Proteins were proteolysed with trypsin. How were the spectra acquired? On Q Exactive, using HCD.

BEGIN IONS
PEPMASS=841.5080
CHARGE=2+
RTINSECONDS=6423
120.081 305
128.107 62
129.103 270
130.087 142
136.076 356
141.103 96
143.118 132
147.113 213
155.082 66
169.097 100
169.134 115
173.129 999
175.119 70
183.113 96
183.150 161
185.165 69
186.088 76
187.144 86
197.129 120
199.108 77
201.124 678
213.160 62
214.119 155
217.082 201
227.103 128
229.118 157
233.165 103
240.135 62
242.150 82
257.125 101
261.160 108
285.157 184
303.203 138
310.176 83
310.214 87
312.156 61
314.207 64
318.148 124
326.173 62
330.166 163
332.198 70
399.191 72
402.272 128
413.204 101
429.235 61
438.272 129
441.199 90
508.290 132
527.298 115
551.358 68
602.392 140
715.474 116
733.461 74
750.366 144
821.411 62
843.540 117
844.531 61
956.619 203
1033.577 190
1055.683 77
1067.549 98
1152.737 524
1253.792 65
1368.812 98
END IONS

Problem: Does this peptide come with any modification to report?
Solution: No, none.

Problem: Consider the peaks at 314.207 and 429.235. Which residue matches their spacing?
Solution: The residue matching the gap of 115.028 is aspartate (D), residue mass 115.027.

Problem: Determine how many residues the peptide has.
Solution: 16 residues.

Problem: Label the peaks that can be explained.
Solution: {"147.113": "y1", "303.203": "y3", "402.272": "y4", "602.392": "y6", "715.474": "y7", "843.540": "y8", "956.619": "y9", "1055.683": "y10", "1152.737": "y11", "1253.792": "y12", "1368.812": "y13", "201.124": "b2", "314.207": "b3", "429.235": "b4", "129.103": "y1-H2O", "130.087": "y1-NH3", "183.113": "b2-H2O", "173.129": "a2", "169.134": "int(PV-CO)", "185.165": "int(VI-CO)", "197.129": "int(PV)", "199.108": "int(TP)", "213.160": "int(VI)", "217.082": "int(DT)", "229.118": "int(ID)", "242.150": "int(LQ)", "310.214": "int(PVL)", "312.156": "int(IDT-H2O)", "330.166": "int(IDT)", "413.204": "int(DTPV)", "438.272": "int(PVLQ)", "551.358": "int(PVLQL)"}

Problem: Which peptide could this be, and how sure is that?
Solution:
* TVIDTPVLQLTVVGVK, probability 99%
Looks chimeric with: VNAAFIFVAPEVDYK, 2+, precursor 841.94. Ions: b2 214.119, b3 285.157, y2 310.176, y6 750.366, y7 821.411, y9 1067.549